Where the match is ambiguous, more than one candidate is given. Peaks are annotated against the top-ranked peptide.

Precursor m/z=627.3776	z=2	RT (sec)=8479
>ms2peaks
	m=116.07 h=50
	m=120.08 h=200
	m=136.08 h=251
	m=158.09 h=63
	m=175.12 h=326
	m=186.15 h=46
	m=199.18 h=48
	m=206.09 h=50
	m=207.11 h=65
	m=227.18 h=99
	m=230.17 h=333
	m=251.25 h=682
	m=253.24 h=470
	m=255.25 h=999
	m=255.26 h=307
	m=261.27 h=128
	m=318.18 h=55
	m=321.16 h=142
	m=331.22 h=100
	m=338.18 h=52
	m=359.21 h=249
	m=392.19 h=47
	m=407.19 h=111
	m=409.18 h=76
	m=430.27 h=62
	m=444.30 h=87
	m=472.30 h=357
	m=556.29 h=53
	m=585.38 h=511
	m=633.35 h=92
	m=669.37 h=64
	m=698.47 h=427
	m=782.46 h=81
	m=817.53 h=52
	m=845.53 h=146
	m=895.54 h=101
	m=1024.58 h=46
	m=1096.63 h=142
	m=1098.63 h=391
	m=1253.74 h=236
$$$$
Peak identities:
mz,ion
175.12,y1 +R
338.18,y2 +Y
556.29,y4 +FA
669.37,y5 +L
782.46,y6 +I
895.54,y7 +I
359.21,b1 +[TMT6plex]-E
472.30,b2 +I
585.38,b3 +I
698.47,b4 +L
845.53,b5 +F
158.09,y1-NH3
321.16,y2-NH3
392.19,y3-NH3
331.22,a1
444.30,a2
817.53,a5
1253.74,precursor
199.18,internal-II-CO
227.18,internal-II
120.08,immonium F
136.08,immonium Y
230.17,intact tag
Candidate: [TMT6plex]-EIILFAYR (confidence 0.99)
Mods: a TMT 6/10/11-plex tag on the N-terminus
Monoisotopic mass: 1252.7382 Da
Error: +1.9 ppm
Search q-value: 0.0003
Order not fixed by the main ion series: none

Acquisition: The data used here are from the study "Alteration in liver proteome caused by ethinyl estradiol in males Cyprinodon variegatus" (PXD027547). Source organism: Cyprinodon variegatus. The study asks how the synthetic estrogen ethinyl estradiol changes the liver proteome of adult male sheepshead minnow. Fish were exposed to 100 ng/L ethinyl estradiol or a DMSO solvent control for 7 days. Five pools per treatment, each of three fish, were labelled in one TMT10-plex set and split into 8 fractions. The sample: run type: fraction series; material: liver; sex: male; TMT mix: 5 ethinyl estradiol 100 ng/L pools and 5 solvent control (DMSO) pools; time: 7 days exposure. Peptides were produced with trypsin as the protease. Tandem mass spectra were obtained on LTQ Orbitrap Elite.